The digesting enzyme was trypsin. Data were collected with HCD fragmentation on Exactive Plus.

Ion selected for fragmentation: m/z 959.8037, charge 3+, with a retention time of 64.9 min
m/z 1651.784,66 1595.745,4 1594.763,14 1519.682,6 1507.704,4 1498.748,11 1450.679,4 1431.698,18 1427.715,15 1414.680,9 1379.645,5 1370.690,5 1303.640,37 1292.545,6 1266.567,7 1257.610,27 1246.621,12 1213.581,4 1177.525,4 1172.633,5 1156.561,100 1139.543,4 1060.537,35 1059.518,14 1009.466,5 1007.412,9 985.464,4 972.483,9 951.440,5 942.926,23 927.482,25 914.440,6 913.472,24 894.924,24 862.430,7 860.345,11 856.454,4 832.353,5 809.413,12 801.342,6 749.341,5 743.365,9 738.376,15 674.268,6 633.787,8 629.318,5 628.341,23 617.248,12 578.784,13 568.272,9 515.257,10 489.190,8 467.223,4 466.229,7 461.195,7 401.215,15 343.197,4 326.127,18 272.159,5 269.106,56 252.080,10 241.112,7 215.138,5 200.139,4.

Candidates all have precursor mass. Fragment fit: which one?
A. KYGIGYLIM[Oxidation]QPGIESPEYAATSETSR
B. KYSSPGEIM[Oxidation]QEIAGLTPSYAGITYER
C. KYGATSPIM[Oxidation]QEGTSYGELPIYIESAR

Result: B, KYSSPGEIM[Oxidation]QEIAGLTPSYAGITYER. Matched b and y ions per candidate: 1 for A, 21 for B and 1 for C.

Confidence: very high
Fragment ions: y3 (467.223); y4 (568.272); y6 (738.376); y7 (809.413); y8 (972.483); y9 (1059.518); y10 (1156.561); y10++ (578.784); y11 (1257.610); y12 (1370.690); y13 (1427.715); y14 (1498.748); b4 (466.229); b7 (749.341); b8 (862.430); b9 (1009.466); b11 (1266.567); b11++ (633.787); b12 (1379.645); b13 (1450.679); b14 (1507.704); y10-NH3 (1139.543); internal-GLT (272.159); internal-AGLT (343.197)